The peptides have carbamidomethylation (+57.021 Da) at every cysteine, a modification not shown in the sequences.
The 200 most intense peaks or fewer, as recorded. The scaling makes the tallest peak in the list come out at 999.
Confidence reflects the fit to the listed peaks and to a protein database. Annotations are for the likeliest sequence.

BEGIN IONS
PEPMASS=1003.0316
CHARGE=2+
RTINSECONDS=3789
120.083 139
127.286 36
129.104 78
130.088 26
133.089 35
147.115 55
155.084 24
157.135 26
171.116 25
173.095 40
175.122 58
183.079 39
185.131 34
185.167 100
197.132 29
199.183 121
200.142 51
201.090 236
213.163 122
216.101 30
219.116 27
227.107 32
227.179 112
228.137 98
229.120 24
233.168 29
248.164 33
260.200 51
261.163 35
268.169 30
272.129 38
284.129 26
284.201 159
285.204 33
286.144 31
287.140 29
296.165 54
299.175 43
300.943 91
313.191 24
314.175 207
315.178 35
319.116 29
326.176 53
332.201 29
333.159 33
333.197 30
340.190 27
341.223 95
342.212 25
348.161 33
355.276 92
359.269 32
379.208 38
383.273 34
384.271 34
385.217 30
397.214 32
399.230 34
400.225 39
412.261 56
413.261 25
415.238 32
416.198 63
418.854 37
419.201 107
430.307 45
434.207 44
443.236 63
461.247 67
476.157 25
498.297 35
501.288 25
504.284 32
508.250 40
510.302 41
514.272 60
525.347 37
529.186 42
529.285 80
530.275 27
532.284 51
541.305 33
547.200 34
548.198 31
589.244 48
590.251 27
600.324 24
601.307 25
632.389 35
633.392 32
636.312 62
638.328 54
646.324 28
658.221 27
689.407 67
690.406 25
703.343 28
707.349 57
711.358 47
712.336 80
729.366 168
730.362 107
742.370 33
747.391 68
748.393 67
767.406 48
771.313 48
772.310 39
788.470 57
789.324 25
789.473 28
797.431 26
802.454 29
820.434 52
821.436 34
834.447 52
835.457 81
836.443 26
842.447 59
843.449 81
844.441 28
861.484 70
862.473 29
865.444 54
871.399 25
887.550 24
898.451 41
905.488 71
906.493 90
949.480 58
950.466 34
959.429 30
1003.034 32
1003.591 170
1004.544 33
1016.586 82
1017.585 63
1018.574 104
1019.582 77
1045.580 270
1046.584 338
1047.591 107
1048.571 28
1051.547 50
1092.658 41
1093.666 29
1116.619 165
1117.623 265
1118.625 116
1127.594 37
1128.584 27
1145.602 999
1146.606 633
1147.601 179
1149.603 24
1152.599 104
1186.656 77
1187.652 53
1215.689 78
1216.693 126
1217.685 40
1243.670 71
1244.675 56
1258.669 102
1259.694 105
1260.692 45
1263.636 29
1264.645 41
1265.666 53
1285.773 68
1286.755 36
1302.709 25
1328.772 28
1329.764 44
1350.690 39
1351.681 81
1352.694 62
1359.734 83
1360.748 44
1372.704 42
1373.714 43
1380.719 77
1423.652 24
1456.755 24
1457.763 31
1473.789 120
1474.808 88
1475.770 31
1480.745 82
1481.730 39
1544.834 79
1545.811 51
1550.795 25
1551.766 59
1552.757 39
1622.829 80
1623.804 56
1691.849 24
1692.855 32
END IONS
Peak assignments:
imm. F: 120.083
y1-H2O: 129.104
y1-NH3: 130.088
y1: 147.115
a2: 173.095
b2-H2O: 183.079
b2: 201.090
y2: 248.164
internal ANT: 287.140
b3-H2O: 296.165
internal LAQ: 313.191
b3: 314.175
b3 isotope: 315.178
internal PVE: 326.176
internal AIF: 332.201
internal FAN: 333.159
y3: 379.208
internal ANTI: 400.225
internal FANT: 434.207
b4-H2O: 443.236
b4: 461.247
y4: 508.250
internal PVELA: 510.302
b5-H2O: 514.272
b5: 532.284
y5: 636.312
b6: 646.324
y6: 707.349
b7-H2O: 729.366
y7: 820.434
y7 isotope: 821.436
b8-H2O: 842.447
y8: 949.480
precursor++: 1003.034
y10-H2O: 1127.594
y10: 1145.602
y10 isotope: 1146.606
y10 2nd isotope: 1147.601
y12: 1359.734
y12 isotope: 1360.748
y13-NH3: 1456.755
y13-NH3 isotope: 1457.763
y13: 1473.789
y14: 1544.834
Rank 1: EAIFANTIPVELAQEMTK (0.99)
PTMs: none; Calculated monoisotopic mass: 2004.0238 Da; Backbone bonds with an ion: 14 of 17; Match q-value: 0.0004; Protein: Cof-type HAD-IIB family hydrolase (BTBSAS_40133, A0A291KEW8); Taxon: Brochothrix thermosphacta; Precursor neutral mass: 2004.049 Da; Residues the ladder does not order: E1-A2, T7-I8, P9-V10

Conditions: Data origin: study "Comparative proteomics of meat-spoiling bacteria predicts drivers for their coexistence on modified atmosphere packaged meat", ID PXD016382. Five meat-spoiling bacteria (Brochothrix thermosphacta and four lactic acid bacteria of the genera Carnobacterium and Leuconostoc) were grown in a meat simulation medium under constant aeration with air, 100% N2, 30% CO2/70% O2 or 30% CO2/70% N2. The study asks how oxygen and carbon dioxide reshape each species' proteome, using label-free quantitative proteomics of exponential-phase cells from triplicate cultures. Conditions of this sample: material: bacterial cells; medium: meat simulation medium; time: exponential growth phase. Proteins were subjected to digestion with trypsin. Spectra were recorded on Q Exactive HF-X using HCD fragmentation.